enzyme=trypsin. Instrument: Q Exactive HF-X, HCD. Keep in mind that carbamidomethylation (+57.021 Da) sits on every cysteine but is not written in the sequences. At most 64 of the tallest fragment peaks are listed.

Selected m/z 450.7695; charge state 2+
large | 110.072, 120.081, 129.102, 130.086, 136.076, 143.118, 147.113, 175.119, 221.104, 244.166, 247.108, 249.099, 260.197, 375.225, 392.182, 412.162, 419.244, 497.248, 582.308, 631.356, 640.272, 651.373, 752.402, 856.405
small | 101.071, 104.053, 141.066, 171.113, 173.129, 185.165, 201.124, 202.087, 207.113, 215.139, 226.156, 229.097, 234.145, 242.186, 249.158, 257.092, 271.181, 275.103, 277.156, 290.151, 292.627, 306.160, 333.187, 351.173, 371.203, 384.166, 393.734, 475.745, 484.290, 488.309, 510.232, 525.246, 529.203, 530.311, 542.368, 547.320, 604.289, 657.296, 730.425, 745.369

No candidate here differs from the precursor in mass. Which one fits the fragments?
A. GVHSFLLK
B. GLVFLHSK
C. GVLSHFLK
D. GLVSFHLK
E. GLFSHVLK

Answer: B
b and y ions matched: 2 for A, 7 for B, 3 for C, 5 for D and 4 for E.

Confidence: almost certain, 99%
Explained peaks: 110.07 (imm H) | 120.08 (imm F) | 129.10 (y1-H2O) | 130.09 (y1-NH3) | 143.12 (a2) | 147.11 (y1) | 171.11 (b2) | 234.15 (y2) | 242.19 (a3) | 371.20 (y3) | 484.29 (y4) | 631.36 (y5) | 730.43 (y6)